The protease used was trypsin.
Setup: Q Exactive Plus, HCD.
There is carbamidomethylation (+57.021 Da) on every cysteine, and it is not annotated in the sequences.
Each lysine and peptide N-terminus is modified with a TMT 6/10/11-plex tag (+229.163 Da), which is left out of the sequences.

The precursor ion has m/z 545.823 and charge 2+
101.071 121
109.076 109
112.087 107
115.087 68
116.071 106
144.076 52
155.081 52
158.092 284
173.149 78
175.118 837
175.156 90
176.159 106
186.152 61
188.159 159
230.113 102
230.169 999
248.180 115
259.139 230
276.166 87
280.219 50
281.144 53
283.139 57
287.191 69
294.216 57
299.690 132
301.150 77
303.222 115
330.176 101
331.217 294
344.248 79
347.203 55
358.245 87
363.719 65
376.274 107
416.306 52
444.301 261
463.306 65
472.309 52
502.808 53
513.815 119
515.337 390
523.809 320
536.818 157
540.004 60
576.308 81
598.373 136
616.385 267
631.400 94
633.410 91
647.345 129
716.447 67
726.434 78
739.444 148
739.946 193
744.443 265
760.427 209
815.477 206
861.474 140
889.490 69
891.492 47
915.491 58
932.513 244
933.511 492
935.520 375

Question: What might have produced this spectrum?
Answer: {"TLATQATR": "very high, 99%"}

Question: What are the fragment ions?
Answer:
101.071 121 Imm-Q
109.076 109 ?
112.087 107 Imm-R-NH3
115.087 68 ?
116.071 106 ?
144.076 52 ?
155.081 52 ?
158.092 284 y1-NH3
173.149 78 ?
175.118 837 y1
175.156 90 ?
176.159 106 ?
186.152 61 ?
188.159 159 ?
230.113 102 int TQ
230.169 999 cleaved tag
248.180 115 ?
259.139 230 y2-NH3
276.166 87 y2
280.219 50 ?
281.144 53 ?
283.139 57 int ATQ-H2O
287.191 69 ?
294.216 57 ?
299.690 132 ?
301.150 77 int ATQ
303.222 115 a1
330.176 101 y3-NH3
331.217 294 b1
344.248 79 ?
347.203 55 y3
358.245 87 ?
363.719 65 ?
376.274 107 ?
416.306 52 a2
444.301 261 b2
463.306 65 ?
472.309 52 ?
502.808 53 ?
513.815 119 ?
515.337 390 b3
523.809 320 ?
536.818 157 precursor-H2O(2+)
540.004 60 ?
576.308 81 y5
598.373 136 b4-H2O
616.385 267 b4
631.400 94 ?
633.410 91 ?
647.345 129 y6
716.447 67 a5
726.434 78 b5-H2O
739.444 148 ?
739.946 193 ?
744.443 265 b5
760.427 209 y7
815.477 206 b6
861.474 140 ?
889.490 69 ?
891.492 47 ?
915.491 58 ?
932.513 244 ?
933.511 492 ?
935.520 375 ?